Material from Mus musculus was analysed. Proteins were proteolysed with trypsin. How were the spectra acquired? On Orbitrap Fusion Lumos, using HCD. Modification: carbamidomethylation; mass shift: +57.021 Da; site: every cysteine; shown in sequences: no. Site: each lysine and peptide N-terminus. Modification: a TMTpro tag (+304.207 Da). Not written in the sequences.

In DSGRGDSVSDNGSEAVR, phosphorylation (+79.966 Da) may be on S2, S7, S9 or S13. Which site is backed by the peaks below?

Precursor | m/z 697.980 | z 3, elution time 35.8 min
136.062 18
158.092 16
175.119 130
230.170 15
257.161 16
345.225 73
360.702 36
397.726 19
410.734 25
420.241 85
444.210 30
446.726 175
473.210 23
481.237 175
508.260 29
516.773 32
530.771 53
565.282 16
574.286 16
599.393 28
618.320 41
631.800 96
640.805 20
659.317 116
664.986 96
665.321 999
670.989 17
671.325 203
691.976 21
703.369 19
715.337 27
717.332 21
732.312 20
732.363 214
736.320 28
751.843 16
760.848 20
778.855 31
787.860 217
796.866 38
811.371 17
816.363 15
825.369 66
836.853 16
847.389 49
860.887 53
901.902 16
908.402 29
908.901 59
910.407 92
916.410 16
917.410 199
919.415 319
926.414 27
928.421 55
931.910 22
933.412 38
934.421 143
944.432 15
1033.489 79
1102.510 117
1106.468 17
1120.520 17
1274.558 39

The peptide is DSGRGDS(ph)VSDNGSEAVR, with the modification on S7. For y9 at 934.421 and y10 at 1033.489, S7 gives a match and placement on S9 gives none. Compatible with b4^2+ at 360.702 and b6^2+ at 446.726: S7. Not compatible: S2. ion(s): y7 at 732.363, y9 at 934.421 and y10 at 1033.489 | fits: S7 | does not fit: S13.

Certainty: 99%
Annotation: 665.321 = precursor-H3PO4^3+; 787.860 = y16-H3PO4^2+; 732.363 = y7; 446.726 = b6^2+; 481.237 = b7-H3PO4^2+; 934.421 = y9; 175.119 = y1; 1102.510 = y11-H3PO4; 631.800 = b10-H3PO4^2+; 420.241 = b1; 1033.489 = y10; 345.225 = y3; 825.369 = b14-H3PO4^2+; 530.771 = b8-H3PO4^2+; 860.887 = b15-H3PO4^2+; 847.389 = y8; 618.320 = y6; 1274.558 = y13-H3PO4; 360.702 = b4^2+; 715.337 = y7-NH3; 691.976 = precursor-H2O^3+; 717.332 = b12-H3PO4^2+; 760.848 = b13-H3PO4^2+; 703.369 = b4-NH3; 158.092 = y1-NH3; 574.286 = b9-H3PO4^2+; 257.161 = y2-NH3; 916.410 = y9-H2O; 836.853 = y16^2+